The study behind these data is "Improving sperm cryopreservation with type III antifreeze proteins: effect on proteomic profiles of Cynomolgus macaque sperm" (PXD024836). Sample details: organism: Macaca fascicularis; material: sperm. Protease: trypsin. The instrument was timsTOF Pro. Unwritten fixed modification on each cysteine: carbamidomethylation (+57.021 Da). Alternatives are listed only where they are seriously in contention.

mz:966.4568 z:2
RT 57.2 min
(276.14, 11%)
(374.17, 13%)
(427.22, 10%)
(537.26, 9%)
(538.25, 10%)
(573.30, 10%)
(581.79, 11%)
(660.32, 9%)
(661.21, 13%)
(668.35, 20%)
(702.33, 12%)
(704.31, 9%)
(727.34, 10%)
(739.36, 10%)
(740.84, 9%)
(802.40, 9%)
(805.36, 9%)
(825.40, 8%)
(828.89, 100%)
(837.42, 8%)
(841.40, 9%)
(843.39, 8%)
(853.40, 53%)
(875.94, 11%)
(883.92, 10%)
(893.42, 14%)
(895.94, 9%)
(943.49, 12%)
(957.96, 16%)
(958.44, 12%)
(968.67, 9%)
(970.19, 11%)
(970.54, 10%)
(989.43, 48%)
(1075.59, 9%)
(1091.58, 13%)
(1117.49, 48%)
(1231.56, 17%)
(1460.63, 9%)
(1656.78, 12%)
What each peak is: 989.43 y8 | 1117.49 y9 | 1656.78 y14 | 828.89 y14++ | 276.14 b2 | 573.30 b5 | 702.33 b6 | 943.49 b8 | 883.92 y15-H2O++ | 957.96 precursor-NH3++ | 427.22 internal PVTE | 668.35 internal PVTELQ
ID: FQPVTELQGQTDFEHR
Estimated confidence: 0.70
Observed mass: 1930.899 Da